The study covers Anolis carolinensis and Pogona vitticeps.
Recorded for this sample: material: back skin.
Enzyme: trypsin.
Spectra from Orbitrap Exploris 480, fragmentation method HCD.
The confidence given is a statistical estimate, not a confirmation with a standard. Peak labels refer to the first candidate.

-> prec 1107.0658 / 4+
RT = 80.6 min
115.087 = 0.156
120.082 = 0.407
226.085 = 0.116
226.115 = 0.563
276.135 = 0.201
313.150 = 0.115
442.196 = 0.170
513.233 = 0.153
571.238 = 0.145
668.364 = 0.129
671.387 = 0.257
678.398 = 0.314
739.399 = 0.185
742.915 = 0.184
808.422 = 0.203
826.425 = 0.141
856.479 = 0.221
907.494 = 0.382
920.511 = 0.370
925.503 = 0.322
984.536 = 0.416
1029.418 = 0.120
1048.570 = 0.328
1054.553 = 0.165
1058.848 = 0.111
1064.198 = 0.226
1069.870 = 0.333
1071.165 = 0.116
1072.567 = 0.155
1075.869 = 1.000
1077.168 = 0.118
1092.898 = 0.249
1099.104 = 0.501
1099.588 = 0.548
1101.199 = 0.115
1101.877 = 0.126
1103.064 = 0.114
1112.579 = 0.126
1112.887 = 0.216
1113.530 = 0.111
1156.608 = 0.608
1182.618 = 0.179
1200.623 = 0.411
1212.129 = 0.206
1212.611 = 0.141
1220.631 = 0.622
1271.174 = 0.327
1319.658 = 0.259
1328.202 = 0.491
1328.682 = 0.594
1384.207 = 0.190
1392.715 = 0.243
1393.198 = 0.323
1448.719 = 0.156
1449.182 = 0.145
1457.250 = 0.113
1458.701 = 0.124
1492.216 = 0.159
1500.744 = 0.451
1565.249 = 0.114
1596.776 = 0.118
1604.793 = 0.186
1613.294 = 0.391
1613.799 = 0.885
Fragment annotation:
- 671.387: y6
- 678.398: y12^2+
- 742.915: y13^2+
- 856.479: y15^2+
- 920.511: y16^2+
- 984.536: y17^2+
- 1048.570: y18^2+
- 1099.104: y19^2+
- 1156.608: y20^2+
- 1220.631: y21^2+
- 1271.174: y22^2+
- 1328.202: y23^2+
- 1392.715: y24^2+
- 1500.744: y26^2+
- 1613.294: y28^2+
- 1075.869: y28^3+
- 668.364: b7
- 739.399: b8
- 826.425: b9
- 925.503: b10
- 1072.567: b11
- 1200.623: b12
- 1212.129: y21-NH3^2+
- 1319.658: y23-NH3^2+
- 1384.207: y24-NH3^2+
- 1448.719: y25-NH3^2+
- 1492.216: y26-NH3^2+
- 1604.793: y28-NH3^2+
- 808.422: b9-H2O
- 907.494: b10-H2O
- 1054.553: b11-H2O
- 1182.618: b12-H2O
- 276.135: internal-FQ
- 313.150: internal-PQS
- 442.196: internal-PQSE
- 571.238: internal-PQSEE
- 120.082: imm. F
- 1613.799: y28^2+ isotope
Peptide candidates:
  LLGPESAASVFQPQSEENTQDTQQQNLESTRLQVPTAQVR | near certain
PTMs: none; Molecular formula: C186H302N56O69; Calculated mass: 4424.1844 Da; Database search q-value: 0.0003; Protein: Myotilin isoform X1 (MYOT, A0ABM5FLE2); Residues the ladder does not order: L1-A7, P13-Q14, S15-E16, N26-L27, S29-V34, P35-R40